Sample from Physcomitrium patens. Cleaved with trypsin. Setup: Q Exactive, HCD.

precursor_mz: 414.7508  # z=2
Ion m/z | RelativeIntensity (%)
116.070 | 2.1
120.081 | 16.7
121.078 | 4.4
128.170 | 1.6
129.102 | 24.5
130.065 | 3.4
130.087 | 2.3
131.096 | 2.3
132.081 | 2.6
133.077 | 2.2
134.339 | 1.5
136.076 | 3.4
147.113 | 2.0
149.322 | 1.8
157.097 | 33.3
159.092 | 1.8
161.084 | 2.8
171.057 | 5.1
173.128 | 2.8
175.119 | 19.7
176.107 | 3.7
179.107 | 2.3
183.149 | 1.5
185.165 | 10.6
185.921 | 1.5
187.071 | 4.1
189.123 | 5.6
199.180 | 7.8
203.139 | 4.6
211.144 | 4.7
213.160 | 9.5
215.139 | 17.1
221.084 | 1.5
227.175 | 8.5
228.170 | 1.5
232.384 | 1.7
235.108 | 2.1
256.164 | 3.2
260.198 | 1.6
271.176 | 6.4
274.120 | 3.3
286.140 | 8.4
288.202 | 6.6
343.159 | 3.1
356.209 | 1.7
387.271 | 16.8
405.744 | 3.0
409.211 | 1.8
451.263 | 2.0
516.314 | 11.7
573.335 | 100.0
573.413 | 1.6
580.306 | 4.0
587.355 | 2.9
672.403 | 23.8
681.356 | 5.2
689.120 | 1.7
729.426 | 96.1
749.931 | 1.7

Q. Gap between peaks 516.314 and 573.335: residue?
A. Difference 57.021, in line with glycine (G) (residue mass 57.021).

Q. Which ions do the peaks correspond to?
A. 175.119 is y1 +R, 288.202 is y2 +I, 387.271 is y3 +V, 516.314 is y4 +E, 573.335 is y5 +G, 672.403 is y6 +V, 729.426 is y7 +G, 157.097 is b2 +VG, 256.164 is b3 +V, 271.176 is y2-NH3, 356.209 is y7-H2O^2+, 129.102 is a2, 228.170 is a3, 405.744 is p-H2O^2+, 185.165 is int(VI-CO), 187.071 is int(GE), 213.160 is int(VI), 286.140 is int(VGE), 343.159 is int(GVGE)

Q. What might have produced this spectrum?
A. VGVGEVIR
Assignment confidence: almost certain

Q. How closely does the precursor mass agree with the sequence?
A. The calculated value is m/z 414.7505, and the resulting error is +0.7 ppm.

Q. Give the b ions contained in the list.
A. b2 and b3.

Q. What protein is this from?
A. peptidylprolyl isomerase (LOC112287365, A0A2K1L6P4), residues 156 to 163.

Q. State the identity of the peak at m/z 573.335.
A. Identity of m/z 573.335: y5 - the last 5 residues (GEVIR), charge 1+.